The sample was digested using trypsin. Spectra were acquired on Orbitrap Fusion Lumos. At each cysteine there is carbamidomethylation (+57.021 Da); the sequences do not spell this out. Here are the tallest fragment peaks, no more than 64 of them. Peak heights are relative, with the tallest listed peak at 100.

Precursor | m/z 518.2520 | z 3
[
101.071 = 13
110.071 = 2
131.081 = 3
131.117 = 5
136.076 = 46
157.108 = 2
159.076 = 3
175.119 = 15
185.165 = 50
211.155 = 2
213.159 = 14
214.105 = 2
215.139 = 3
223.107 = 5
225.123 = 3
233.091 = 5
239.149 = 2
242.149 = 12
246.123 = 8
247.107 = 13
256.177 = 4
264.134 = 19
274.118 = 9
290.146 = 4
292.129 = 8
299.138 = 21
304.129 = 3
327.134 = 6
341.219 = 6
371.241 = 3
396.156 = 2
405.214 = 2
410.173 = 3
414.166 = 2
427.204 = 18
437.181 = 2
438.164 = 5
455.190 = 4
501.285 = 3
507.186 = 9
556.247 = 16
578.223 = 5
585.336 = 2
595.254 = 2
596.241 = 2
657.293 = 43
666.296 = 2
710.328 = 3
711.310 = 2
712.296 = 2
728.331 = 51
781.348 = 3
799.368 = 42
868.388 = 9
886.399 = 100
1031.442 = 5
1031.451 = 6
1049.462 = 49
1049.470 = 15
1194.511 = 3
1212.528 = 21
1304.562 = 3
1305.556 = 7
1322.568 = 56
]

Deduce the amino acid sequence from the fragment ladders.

Precursor: m/z 518.2520; charge: 3+; neutral mass: 1551.734 Da.

Series: y; read from: C-terminus; start: water plus a proton (19.018):
y1 175.119: +156.101 = R
y2 290.146: +115.027 = D
y3 427.204: +137.058 = H
y4 556.247: +129.043 = E
y5 657.293: +101.046 = T
y6 728.331: +71.038 = A
y7 799.368: +71.037 = A
y8 886.399: +87.031 = S
y9 1049.462: +163.063 = Y
y10 1212.528: +163.066 = Y
Gap between the last y ion and the whole peptide (MH+): 340.21 = unidentified residues

For the b series, read from the N-terminus and start from a proton (1.007):
b2 213.159: +212.152 = a mass that would fit L/I + V
b3 341.219: +128.060 = Q

Combined: <212.152>QYYSAATEHDR. These steps give only the mass of each gap.

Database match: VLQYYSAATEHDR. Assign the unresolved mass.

The gap of 212.152 is VL, calculated 212.152.
Whole peptide: calculated 1551.732 Da, measured 1551.734.

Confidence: very high
Marked peaks: y1 = 175.119; y2 = 290.146; y3 = 427.204; y3^2 = 214.105; y4 = 556.247; y5 = 657.293; y6 = 728.331; y7 = 799.368; y8 = 886.399; y9 = 1049.462; y10 = 1212.528; b2 = 213.159; b3 = 341.219; y1-H2O = 157.108; y3-NH3 = 410.173; y6-NH3 = 711.310; y8-H2O = 868.388; y9-H2O = 1031.451; y10-H2O = 1194.511; y11-H2O = 1322.568; a2 = 185.165; internal SA-CO = 131.081; internal SA = 159.076; internal LQ = 242.149; internal QY-CO = 264.134; internal QY = 292.129; internal YY-CO = 299.138; internal YY = 327.134; internal YYS-H2O = 396.156; internal LQY = 405.214; internal YYS = 414.166; internal QYY = 455.190; Q immonium = 101.071; H immonium = 110.071; Y immonium = 136.076